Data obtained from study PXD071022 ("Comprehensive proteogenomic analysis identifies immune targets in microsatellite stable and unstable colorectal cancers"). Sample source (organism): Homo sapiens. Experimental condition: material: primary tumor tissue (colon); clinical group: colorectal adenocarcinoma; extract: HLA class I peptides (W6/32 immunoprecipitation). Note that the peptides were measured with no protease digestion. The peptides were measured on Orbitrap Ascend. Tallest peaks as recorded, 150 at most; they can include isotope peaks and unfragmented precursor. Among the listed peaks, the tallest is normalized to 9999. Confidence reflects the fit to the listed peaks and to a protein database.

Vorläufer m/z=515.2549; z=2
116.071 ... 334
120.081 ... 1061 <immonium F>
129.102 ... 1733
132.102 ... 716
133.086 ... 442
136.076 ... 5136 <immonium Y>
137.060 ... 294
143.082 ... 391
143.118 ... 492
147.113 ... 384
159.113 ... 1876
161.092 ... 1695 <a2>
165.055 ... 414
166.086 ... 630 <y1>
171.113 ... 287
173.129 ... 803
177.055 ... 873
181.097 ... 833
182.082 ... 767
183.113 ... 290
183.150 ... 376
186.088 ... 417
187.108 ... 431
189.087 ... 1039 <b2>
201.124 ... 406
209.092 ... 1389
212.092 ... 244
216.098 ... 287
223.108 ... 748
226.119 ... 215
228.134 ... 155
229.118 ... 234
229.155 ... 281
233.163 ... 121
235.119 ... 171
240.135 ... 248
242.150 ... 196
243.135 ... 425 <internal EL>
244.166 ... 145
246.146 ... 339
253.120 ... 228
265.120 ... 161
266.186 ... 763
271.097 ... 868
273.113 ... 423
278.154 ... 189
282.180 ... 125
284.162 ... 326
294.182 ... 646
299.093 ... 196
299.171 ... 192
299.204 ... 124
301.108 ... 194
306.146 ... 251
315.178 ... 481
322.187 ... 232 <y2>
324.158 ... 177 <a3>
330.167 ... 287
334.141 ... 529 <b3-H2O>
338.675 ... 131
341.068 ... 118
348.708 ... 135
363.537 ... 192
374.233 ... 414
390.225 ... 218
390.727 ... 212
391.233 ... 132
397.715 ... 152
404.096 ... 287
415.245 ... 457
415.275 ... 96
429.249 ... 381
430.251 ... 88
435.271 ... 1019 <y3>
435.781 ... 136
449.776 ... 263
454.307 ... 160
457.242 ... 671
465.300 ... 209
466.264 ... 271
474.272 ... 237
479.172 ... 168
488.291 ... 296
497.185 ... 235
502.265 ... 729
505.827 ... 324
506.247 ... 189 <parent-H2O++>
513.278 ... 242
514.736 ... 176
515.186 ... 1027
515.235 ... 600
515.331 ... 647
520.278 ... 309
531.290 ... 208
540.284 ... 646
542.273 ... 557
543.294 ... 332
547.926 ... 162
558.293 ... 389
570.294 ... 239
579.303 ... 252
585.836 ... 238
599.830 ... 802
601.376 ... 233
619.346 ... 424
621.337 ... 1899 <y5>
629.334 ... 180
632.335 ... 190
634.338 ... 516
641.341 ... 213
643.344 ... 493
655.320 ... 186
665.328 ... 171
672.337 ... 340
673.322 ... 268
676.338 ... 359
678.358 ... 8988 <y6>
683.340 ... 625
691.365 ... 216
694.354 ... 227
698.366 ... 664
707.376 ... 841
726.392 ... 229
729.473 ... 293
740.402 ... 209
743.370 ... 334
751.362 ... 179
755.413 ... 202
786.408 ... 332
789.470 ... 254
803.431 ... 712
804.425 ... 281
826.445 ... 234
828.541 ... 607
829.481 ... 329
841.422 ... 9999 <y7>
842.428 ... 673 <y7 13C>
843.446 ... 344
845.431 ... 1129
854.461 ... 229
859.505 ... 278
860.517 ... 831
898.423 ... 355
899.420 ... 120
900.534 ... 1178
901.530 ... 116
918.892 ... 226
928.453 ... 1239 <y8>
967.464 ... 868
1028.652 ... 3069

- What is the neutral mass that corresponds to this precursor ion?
  1028.495 Da, which is the difference m/z − 1.00728 multiplied by 2.

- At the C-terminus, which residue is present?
  Phenylalanine [F].

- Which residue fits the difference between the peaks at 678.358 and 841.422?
  Gap 163.064: tyrosine (Y), residue mass 163.063.

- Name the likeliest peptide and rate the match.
  * TSYGGELRF (firm)

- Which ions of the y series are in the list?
  y1, y2, y3, y5, y6, y7 and y8.

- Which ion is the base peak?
  Peak m/z 841.422 -> y7: the last 7 residues (YGGELRF), charge 1+.

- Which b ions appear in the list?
  b2.

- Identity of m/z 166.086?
  The ion y1 accounts for m/z 166.086: the last residue (F), charge 1+.